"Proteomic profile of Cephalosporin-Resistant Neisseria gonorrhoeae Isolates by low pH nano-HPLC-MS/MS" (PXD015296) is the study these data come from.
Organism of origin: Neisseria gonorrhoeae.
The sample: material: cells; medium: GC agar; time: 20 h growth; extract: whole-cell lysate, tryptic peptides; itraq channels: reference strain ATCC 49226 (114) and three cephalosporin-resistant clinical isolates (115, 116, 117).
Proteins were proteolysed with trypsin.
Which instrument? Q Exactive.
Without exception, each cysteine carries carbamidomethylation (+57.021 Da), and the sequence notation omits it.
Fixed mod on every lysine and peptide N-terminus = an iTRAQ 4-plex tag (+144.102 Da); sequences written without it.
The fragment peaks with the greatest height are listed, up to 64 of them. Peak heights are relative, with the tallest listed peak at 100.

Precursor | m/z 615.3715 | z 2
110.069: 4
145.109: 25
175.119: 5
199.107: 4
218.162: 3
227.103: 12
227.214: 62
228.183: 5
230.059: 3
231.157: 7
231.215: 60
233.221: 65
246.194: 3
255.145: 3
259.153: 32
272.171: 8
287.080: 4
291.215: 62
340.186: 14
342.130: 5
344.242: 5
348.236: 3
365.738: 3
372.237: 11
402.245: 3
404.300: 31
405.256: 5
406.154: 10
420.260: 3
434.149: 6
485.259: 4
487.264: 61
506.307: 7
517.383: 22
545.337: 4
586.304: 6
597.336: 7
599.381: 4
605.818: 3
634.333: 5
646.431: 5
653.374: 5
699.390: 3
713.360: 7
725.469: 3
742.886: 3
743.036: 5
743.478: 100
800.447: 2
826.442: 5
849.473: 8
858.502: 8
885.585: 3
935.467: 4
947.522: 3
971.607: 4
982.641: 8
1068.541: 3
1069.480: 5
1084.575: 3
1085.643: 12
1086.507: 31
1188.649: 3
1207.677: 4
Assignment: NIDPELLK
Assignment confidence: almost certain
Modifications: only the fixed ones
Formula: C50[13C]6H96N12[15N]2O16
Theoretical neutral mass: 1228.7271 Da
Precursor mass error: +1.1 ppm
Intensity explained: 51%
Backbone bonds with an ion: 7 of 7
Neutral mass: 1228.728 Da
Explained peaks:
110.069: 4 <unknown>
145.109: 25 <intact tag>
175.119: 5 <unknown>
199.107: 4 <PE-28 internal>
218.162: 3 <unknown>
227.103: 12 <PE internal>
227.214: 62 <unknown>
228.183: 5 <unknown>
230.059: 3 <unknown>
231.157: 7 <a1>
231.215: 60 <unknown>
233.221: 65 <unknown>
246.194: 3 <unknown>
255.145: 3 <unknown>
259.153: 32 <b1>
272.171: 8 <unknown>
287.080: 4 <unknown>
291.215: 62 <y1>
340.186: 14 <PEL internal>
342.130: 5 <DPE internal>
344.242: 5 <a2>
348.236: 3 <unknown>
365.738: 3 <unknown>
372.237: 11 <b2>
402.245: 3 <unknown>
404.300: 31 <y2>
405.256: 5 <unknown>
406.154: 10 <unknown>
420.260: 3 <unknown>
434.149: 6 <unknown>
485.259: 4 <unknown>
487.264: 61 <b3>
506.307: 7 <unknown>
517.383: 22 <y3>
545.337: 4 <unknown>
586.304: 6 <unknown>
597.336: 7 <unknown>
599.381: 4 <unknown>
605.818: 3 <unknown>
634.333: 5 <unknown>
646.431: 5 <y4>
653.374: 5 <unknown>
699.390: 3 <unknown>
713.360: 7 <b5>
725.469: 3 <y5-18>
742.886: 3 <unknown>
743.036: 5 <unknown>
743.478: 100 <y5>
800.447: 2 <unknown>
826.442: 5 <b6>
849.473: 8 <unknown>
858.502: 8 <y6>
885.585: 3 <unknown>
935.467: 4 <unknown>
947.522: 3 <unknown>
971.607: 4 <unknown>
982.641: 8 <unknown>
1068.541: 3 <unknown>
1069.480: 5 <unknown>
1084.575: 3 <unknown>
1085.643: 12 <unknown>
1086.507: 31 <unknown>
1188.649: 3 <unknown>
1207.677: 4 <unknown>